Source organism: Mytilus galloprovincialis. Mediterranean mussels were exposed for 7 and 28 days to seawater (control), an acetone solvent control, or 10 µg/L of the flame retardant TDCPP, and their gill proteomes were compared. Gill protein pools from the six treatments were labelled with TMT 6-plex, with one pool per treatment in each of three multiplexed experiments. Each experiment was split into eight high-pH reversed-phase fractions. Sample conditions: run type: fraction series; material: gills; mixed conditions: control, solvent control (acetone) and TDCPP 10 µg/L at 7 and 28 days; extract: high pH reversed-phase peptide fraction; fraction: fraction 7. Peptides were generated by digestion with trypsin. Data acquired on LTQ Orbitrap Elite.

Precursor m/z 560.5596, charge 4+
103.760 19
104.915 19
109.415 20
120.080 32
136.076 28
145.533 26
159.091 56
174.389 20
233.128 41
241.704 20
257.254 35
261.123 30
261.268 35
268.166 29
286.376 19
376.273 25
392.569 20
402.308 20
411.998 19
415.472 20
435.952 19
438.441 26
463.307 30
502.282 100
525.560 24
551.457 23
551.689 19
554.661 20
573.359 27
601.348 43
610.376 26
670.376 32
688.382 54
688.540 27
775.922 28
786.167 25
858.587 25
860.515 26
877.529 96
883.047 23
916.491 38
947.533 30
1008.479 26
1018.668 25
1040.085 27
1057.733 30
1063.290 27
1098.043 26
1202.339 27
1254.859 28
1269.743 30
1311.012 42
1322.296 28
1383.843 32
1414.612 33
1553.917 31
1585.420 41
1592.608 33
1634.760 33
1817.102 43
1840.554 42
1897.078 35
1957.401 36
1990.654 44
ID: [+229.1629]-ASNVSVEPYWPGLFSK[+229.1629]
Confidence in the match: 99%
Calculated monoisotopic mass: 2238.2090 Da
Precursor error: +0.1 ppm
Bonds covered: 8 of 15
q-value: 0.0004
Source protein: Large ribosomal subunit protein P1 (MGAL_10B003333, A0A8B6BTE6)
Position in protein: 34-49
Taxon: Mytilus galloprovincialis
Measured neutral mass: 2238.209 Da
Order not fixed by the main ion series: A1-N3, V6-E7, P8-W10, P11-L13
What each peak is: 120.080 is imm F, 136.076 is imm Y, 159.091 is imm W, 268.166 is int PGL, 376.273 is y1+, 463.307 is y2+, 502.282 is b3+, 573.359 is a4+, 601.348 is b4+, 610.376 is y3+, 670.376 is b5-H2O+, 688.382 is b5+, 860.515 is y6-NH3+, 877.529 is y6+, 916.491 is b7+